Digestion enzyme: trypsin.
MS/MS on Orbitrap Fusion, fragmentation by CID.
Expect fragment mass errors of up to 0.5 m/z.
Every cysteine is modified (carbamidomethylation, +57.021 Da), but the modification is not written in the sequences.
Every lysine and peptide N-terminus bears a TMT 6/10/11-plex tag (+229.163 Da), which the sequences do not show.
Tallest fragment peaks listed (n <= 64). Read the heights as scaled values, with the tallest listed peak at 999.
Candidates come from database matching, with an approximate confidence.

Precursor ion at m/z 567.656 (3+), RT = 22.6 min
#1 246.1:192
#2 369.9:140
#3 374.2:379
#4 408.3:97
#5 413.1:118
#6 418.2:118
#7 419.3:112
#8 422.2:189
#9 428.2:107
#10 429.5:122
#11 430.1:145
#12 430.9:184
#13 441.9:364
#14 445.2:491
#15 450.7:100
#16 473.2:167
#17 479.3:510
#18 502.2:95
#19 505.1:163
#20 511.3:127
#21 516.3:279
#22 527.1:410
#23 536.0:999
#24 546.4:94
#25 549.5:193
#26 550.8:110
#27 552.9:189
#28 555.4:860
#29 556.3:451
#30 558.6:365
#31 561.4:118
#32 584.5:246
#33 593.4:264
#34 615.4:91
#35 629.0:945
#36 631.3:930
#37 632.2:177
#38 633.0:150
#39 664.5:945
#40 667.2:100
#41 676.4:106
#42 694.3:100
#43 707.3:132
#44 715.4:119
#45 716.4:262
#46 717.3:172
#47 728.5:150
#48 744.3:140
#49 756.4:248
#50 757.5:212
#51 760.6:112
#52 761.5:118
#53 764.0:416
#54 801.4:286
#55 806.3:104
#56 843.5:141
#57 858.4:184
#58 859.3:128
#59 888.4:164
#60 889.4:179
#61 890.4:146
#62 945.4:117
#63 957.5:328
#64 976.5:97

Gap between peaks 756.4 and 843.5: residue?
The observed gap, 87.1, agrees with the residue mass of serine (S), 87.0.

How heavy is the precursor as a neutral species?
It is 1699.946 Da, since (m/z − 1.00728) × 3 gives that value.

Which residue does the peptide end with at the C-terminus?
Arginine (R).

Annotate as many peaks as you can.
246.1 (y2), 374.2 (y3), 445.2 (y4), 516.3 (y5), 631.3 (y6), 744.3 (y7), 801.4 (y8), 858.4 (y9), 945.4 (y10), 473.2 (y10 2+), 756.4 (b5), 843.5 (b6), 450.7 (b7 2+), 957.5 (b8), 479.3 (b8 2+), 536.0 (b9 2+), 593.4 (b10 2+), 629.0 (b11 2+), 664.5 (b12 2+), 728.5 (b13 2+), 764.0 (b14 2+), 428.2 (y4-NH3), 441.9 (b7-H2O 2+), 527.1 (b9-H2O 2+), 632.2 (y6 isotope), 859.3 (y9 isotope)

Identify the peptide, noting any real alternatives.
IALTQSGGLDAAQAR
Assignment confidence: 99%

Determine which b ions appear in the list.
b5, b6, b7, b8, b9, b10, b11, b12, b13 and b14.